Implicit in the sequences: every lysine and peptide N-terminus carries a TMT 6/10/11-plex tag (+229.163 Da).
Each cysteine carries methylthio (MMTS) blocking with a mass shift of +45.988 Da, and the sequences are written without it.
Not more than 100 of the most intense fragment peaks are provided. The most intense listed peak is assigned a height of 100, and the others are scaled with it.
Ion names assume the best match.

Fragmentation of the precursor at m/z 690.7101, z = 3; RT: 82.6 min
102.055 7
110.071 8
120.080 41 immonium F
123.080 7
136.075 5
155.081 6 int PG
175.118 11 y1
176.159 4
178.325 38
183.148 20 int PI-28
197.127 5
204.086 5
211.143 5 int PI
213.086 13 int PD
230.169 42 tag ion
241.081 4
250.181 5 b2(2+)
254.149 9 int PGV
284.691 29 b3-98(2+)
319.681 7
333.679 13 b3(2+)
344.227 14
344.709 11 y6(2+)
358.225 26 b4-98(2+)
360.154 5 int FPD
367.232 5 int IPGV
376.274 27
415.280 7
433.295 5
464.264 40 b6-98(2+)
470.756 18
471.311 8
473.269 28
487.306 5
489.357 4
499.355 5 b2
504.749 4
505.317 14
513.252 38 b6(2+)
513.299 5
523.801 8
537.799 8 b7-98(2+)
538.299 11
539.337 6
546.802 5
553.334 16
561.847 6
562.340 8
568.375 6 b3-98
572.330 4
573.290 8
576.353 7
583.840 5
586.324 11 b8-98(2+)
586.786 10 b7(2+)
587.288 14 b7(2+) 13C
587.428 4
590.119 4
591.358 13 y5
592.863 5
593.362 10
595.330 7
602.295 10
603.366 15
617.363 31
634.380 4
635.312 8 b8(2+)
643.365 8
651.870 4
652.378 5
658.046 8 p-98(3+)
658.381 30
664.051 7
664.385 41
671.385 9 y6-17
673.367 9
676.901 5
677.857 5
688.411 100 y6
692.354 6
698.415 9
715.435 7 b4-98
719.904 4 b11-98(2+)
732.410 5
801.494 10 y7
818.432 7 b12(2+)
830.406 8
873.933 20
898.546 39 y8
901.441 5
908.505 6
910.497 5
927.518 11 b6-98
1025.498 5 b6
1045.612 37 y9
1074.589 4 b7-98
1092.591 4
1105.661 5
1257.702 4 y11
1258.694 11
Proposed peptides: {"IRS[+79.9663]FPDFPIPGVLFR": "99%"}
Monoisotopic mass: 2069.1066 Da; Precursor mass error: +0.9 ppm; Matched intensity: 51%; Cleavages seen: 10 of 14; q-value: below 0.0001; Taxon: Mus musculus; Observed mass: 2069.108 Da

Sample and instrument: The sample is from Mus musculus. Sample details: strain: C57BL/6J; material: quadriceps muscle; extract: TiO2 phosphopeptide enrichment (acetyl-lysine flow-through); sex: male; mixed groups: young, aged, aged + Corylin, pooled reference. For digestion, trypsin was used. The mass spectrometer used for acquisition was Orbitrap Fusion Lumos.